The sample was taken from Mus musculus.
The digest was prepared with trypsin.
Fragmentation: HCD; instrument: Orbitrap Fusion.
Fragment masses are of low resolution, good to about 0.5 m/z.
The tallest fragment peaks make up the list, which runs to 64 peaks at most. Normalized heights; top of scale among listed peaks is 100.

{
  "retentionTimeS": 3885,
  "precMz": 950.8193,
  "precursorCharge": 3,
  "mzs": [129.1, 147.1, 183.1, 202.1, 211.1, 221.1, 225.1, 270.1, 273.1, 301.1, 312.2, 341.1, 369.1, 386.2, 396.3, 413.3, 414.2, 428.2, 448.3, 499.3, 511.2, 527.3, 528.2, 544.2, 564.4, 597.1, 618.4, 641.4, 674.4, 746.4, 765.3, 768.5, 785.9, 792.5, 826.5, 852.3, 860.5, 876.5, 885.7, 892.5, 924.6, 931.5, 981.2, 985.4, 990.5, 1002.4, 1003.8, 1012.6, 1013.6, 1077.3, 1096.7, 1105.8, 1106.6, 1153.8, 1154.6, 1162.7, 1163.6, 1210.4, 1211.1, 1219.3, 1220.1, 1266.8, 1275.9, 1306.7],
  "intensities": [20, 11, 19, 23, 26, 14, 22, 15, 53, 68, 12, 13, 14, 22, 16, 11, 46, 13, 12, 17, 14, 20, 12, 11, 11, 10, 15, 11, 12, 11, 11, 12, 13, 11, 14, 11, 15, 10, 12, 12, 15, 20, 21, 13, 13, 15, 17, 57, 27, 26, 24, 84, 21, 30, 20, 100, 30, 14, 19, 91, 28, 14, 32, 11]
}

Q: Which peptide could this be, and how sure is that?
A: SGGVILNGEGTDTNTQDFLANKGLTSIK
P(correct): 99%

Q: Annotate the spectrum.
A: 129.1 y1-H2O; 147.1 y1; 202.1 b3; 273.1 a4; 301.1 b4; 386.2 a5; 396.3 b5-H2O; 414.2 b5; 448.3 y4; 499.3 a6; 527.3 b6; 618.4 y6; 641.4 b7; 746.4 y7; 768.5 y14 2+; 860.5 y8; 924.6 y17-H2O 2+; 931.5 y9; 985.4 b11; 1012.6 y19 2+; 1077.3 y20 2+; 1096.7 y21-H2O 2+; 1105.8 y21 2+; 1162.7 y22 2+; 1219.3 y23 2+; 1266.8 y24-H2O 2+; 1275.9 y24 2+; 1306.7 y12

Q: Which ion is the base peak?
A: The ion y22 2+ gives the peak at m/z 1162.7; it corresponds to the last 22 residues (NGEGTDTNTQDFLANKGLTSIK), charge 2+.

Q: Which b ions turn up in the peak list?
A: b3, b4, b5, b6, b7 and b11.

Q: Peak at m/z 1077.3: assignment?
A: m/z 1077.3 corresponds to y20 2+, i.e. the last 20 residues (EGTDTNTQDFLANKGLTSIK), charge 2+.

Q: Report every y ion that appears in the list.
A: y1, y4, y6, y7, y8, y9, y12, y14, y19, y20, y21, y22, y23 and y24.